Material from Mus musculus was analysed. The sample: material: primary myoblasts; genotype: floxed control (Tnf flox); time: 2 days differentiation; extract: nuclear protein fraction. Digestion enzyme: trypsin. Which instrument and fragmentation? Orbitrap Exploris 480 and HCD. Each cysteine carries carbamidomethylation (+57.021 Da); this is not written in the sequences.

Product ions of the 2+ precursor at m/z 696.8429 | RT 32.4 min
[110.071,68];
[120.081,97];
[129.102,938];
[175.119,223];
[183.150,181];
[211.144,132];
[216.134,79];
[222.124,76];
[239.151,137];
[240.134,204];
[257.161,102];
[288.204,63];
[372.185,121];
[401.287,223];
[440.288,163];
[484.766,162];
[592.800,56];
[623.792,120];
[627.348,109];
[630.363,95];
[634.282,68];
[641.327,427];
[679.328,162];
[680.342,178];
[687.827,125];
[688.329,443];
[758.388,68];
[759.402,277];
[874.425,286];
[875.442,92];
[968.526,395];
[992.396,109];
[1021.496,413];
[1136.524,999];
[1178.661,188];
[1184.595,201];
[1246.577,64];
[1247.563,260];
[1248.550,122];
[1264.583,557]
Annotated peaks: {"y1": 175.12, "y2": 288.20, "y3": 401.29, "y5": 630.36, "y6": 759.40, "y7": 874.43, "y8": 1021.50, "y9": 1136.52, "y10": 1264.58, "b2": 257.16, "b3": 372.19, "b5": 634.28, "b8": 992.40, "y10-H2O": 1246.58, "y10-NH3": 1247.56, "y10-H2O 2+": 623.79, "b2-H2O": 239.15, "b2-NH3": 240.13, "prec-NH3 2+": 688.33, "immonium F": 120.08}
Top candidate: KQDFDENDILR
P(correct): 0.99
PTMs: none
Precursor error: +2.3 ppm
Intensity explained: 55%
Backbone bonds with an ion: 9 of 10
Protein match: Eukaryotic translation initiation factor 5B (Eif5b, Q05D44)
Position in protein: 50-60
Protein's organism: Mus musculus
Precursor neutral mass: 1391.671 Da
Probably mixed in: SKPIPIMPASPQK [z=2] - b2 216.13, y6 627.35, y7 758.39, y9 968.53, y11 1178.66